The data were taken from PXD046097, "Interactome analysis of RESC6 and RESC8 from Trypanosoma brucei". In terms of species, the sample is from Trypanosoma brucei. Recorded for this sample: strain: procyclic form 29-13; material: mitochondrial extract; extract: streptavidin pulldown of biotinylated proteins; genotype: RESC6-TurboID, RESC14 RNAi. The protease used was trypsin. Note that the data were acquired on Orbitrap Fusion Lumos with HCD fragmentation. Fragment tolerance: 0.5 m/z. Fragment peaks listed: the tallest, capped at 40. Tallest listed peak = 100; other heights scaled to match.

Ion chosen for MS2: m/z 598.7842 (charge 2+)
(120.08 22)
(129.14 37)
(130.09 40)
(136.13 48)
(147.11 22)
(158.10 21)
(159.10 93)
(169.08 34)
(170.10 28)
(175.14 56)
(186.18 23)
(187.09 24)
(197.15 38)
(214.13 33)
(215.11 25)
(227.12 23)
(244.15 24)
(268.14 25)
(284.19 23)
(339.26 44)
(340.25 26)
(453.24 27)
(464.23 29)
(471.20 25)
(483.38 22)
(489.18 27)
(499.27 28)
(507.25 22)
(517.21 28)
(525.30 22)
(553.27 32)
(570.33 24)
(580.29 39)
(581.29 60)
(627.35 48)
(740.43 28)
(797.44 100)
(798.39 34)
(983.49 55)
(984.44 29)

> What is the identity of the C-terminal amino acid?
Arginine, i.e. R.

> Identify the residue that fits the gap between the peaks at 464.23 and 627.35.
Between the peaks lies a gap of 163.12, matching tyrosine (Y), for which the residue mass is 163.06.

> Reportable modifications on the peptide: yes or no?
Yes. Mods: carbamidomethylation on C7.

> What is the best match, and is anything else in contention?
VNWGLYC(cam)ER
Certainty: 99%

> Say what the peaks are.
797.44,y6
159.10,imm(W)
175.14,y1
983.49,y7
627.35,y4
136.13,imm(Y)
197.15,b2-NH3
798.39,y6 isotope
214.13,b2
553.27,b5-NH3
984.44,y7 isotope
464.23,y3
740.43,y5
570.33,b5
186.18,a2
483.38,y7-H2O^2
158.10,y1-NH3

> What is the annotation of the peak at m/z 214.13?
Ion: b2. m/z: 214.13. Corresponds to the first 2 residues (VN), charge 1+.

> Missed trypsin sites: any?
None.